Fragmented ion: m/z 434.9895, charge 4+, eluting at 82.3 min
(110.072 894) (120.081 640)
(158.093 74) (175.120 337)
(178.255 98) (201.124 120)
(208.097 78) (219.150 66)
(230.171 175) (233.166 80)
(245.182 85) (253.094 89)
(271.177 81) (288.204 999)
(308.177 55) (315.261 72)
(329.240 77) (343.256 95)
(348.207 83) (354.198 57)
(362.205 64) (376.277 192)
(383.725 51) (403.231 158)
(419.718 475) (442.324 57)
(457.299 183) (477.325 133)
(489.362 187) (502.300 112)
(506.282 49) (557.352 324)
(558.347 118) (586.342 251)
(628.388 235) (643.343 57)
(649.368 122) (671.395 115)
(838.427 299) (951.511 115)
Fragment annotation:
175.120 → y1 +R
288.204 → y2 +I
403.231 → y3 +D
502.300 → y4 +V
649.368 → y5 +F
343.256 → b1 +[TMT6plex]-L
457.299 → b2 +N
586.342 → b3 +E
362.205 → b4++ +H
838.427 → b5 +D
419.718 → b5++
951.511 → b6 +L
158.093 → y1-NH3
271.177 → y2-NH3
315.261 → a1
558.347 → a3
253.094 → internal HD
110.072 → immonium H
120.081 → immonium F
230.171 → cleaved tag
Candidate sequences: {"[TMT6plex]-LNEHDLHFVDIR": "99%"}
Chemical formula: C75[13C]4H122N21[15N]O22
Mass error: +4.6 ppm

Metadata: Sample source (organism): Desulfitobacterium hafniense DCB-2. Sample details: strain: DCB-2; material: cells; extract: OFF-Gel peptide fraction; fraction: 04. Digestion enzyme: trypsin. Run on Orbitrap Fusion Lumos, fragmented with HCD.